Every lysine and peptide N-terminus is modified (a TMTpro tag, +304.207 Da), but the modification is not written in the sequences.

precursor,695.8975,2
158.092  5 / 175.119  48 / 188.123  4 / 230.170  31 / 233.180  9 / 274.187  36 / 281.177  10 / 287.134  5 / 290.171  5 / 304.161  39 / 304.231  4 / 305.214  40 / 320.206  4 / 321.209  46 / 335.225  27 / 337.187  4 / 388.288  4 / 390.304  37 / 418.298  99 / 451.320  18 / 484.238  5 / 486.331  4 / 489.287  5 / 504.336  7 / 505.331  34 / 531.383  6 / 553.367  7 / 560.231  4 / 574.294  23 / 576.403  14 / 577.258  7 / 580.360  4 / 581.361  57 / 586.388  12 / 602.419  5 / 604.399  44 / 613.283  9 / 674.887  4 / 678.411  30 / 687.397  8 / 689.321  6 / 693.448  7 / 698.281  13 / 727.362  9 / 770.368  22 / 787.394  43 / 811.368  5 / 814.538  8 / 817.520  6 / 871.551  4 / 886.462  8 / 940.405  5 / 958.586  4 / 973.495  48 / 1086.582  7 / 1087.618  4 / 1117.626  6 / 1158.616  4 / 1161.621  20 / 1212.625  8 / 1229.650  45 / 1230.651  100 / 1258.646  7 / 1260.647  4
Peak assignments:
y1 175.12
y2 304.16
y5 577.26
y7 787.39
y8 886.46
y9 973.50
b1 418.30
b2 505.33
b3 604.40
b5 814.54
b6 871.55
b7 958.59
y1-NH3 158.09
y2-NH3 287.13
y5-NH3 560.23
y7-NH3 770.37
b3-H2O 586.39
a1 390.30
a3 576.40
int PLGSE 484.24
int PLGSEE 613.28
intact tag 305.21
Peptide matches: {"ISVPLGSEER": "very high"}
Modifications: only the fixed ones
Theoretical neutral mass: 1389.7788 Da
Mass error: +1.2 ppm
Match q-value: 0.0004
Protein: Semaphorin-4B (Sema4b, Q62179)
Location: 35-44
Species: Mus musculus
Precursor neutral mass: 1389.780 Da

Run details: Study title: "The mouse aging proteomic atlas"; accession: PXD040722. Species of origin: Mus musculus. Digestion: trypsin. The peptides were measured on Orbitrap Fusion Lumos.